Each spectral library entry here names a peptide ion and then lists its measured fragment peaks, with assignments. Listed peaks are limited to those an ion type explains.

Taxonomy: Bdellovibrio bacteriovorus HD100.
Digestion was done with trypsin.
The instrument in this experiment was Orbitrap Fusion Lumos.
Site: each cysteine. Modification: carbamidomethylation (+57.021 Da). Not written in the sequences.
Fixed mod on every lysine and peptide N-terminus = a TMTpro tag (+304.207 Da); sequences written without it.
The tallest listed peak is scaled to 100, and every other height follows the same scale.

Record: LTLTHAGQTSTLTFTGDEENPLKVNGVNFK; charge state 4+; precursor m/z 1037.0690
<peaks>
305.2138; 34 whole tag
418.2979; 18 b1
426.7664; 22 b5-H2O++
435.7720; 55 b5++
451.3183; 52 y1
471.2895; 30 b6++
499.7980; 37 b7++
563.8313; 58 b8++
598.3875; 21 y2
605.3482; 56 b9-H2O++
614.3533; 39 b9++
632.4286; 25 b3
648.8615; 38 b10-H2O++
699.3889; 98 b11-H2O++
708.3881; 35 b11++
712.4287; 22 y3
715.4669; 23 b4-H2O
733.4773; 62 b4
755.9272; 54 b12-H2O++
764.9344; 25 b12++
806.4502; 58 b13-H2O++
806.9561; 67 b13-H2O++ M+1
815.4551; 21 b13++
868.5189; 100 y5
870.5385; 39 b5
880.4868; 21 b14-NH3++
941.5685; 20 b6
1126.6492; 12 b8
</peaks>
Match confidence: 99%

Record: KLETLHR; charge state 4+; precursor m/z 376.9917
<peaks>
110.0712; 10 imm. H
175.1188; 23 y1
213.1347; 3 y3++
251.1498; 2 LH internal
263.6580; 3 y4++
294.1672; 5 y2-H2O
295.1512; 8 y2-NH3
305.2146; 12 whole tag
312.1777; 38 y2
369.2621; 100 b1++
425.2622; 23 y3
425.8043; 43 b2++
490.3260; 36 b3++
526.3091; 29 y4
531.8447; 6 b4-H2O++
540.8494; 11 b4++
637.3411; 9 y5-H2O
655.3518; 13 y5
750.4242; 2 y6-H2O
768.4341; 6 y6
</peaks>
Match confidence: 99%

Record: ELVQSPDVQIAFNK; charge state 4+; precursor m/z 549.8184
<peaks>
120.0804; 21 imm. F
300.1180; 7 SPD internal
305.2141; 14 whole tag
312.1552; 11 PDV internal
348.2064; 5 y3-NH3++
434.2575; 30 b1
440.2132; 17 PDVQ internal
451.3190; 100 y1
547.3406; 84 b2
565.3625; 39 y2
618.4144; 7 a3
646.4083; 50 b3
712.4308; 29 y3
774.4673; 14 b4
783.4709; 19 y4
844.4706; 4 b5-NH3
861.4984; 14 b5
896.5494; 9 y5
</peaks>
Match confidence: 99%

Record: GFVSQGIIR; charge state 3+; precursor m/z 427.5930
<peaks>
175.1186; 16 y1
216.0964; 4 SQ internal
271.1758; 9 y2-NH3
273.1189; 6 SQG internal
288.2028; 7 y2
299.1708; 3 QGI internal
305.2151; 4 whole tag
334.2433; 2 a1
362.2356; 40 b1
401.2863; 6 y3
458.3076; 47 y4
481.3081; 30 a2
509.3033; 100 b2
569.3397; 14 y5-NH3
580.3781; 6 a3
586.3652; 19 y5
608.3712; 18 b3
656.3719; 7 y6-NH3
673.3972; 36 y6
677.3928; 7 b4-H2O
</peaks>
Match confidence: 99%

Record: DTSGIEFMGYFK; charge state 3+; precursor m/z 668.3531
<peaks>
120.0804; 68 imm. F
305.2141; 31 whole tag
420.2441; 16 b1
451.3202; 100 y1
598.3900; 59 y2
665.3417; 71 b4
761.4503; 22 y3
778.4269; 38 b5
818.4752; 38 y4
907.4685; 77 b6
1054.5410; 14 b7
</peaks>
Match confidence: 99%

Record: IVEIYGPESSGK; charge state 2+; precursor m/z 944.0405
<peaks>
305.2141; 26 whole tag
390.3027; 33 a1
418.2981; 100 b1
451.3188; 14 y1
489.3722; 5 a2
508.3409; 26 y2
517.3664; 44 b2
595.3746; 24 y3
618.4124; 7 a3
646.4090; 96 b3
682.4042; 32 y4
731.4995; 10 a4
759.4927; 67 b4
811.4484; 3 y5
894.5582; 5 a5
908.5001; 39 y6
922.5552; 38 b5
965.5210; 77 y7
1110.5812; 4 y8-H2O
1128.5835; 46 y8
1129.5872; 50 y8 M+1
1205.6694; 6 b8
1206.6821; 8 b8 M+1
1241.6704; 12 y9
1352.7035; 4 y10-H2O
1370.7112; 9 y10
</peaks>
Match confidence: 99%